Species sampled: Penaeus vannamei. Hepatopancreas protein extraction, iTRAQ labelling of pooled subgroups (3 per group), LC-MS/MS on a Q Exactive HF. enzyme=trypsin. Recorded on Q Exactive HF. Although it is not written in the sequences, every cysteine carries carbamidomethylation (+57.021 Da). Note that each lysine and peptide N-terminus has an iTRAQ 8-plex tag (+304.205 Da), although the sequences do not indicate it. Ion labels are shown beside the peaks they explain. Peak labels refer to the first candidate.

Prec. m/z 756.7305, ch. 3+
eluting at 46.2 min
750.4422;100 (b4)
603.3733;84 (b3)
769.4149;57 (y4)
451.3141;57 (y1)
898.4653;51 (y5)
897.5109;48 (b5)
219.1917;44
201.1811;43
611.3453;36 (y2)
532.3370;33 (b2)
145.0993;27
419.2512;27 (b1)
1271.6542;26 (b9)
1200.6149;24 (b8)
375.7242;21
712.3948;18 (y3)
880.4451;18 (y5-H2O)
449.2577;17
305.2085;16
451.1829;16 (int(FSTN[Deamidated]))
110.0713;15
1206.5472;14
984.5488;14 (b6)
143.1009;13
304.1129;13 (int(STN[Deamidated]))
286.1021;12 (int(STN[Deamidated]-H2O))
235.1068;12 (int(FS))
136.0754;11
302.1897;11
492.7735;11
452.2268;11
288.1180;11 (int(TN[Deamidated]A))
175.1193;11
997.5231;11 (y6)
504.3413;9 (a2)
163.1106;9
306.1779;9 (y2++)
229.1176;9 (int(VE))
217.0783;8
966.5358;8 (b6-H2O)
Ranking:
  NLAFFSTN[Deamidated]AVEGTCK (confidence 0.95)
Calculated mass: 2267.1717 Da
Matched intensity: 71%
Cleavages seen: 13 of 14
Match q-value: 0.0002
Precursor neutral mass: 2267.170 Da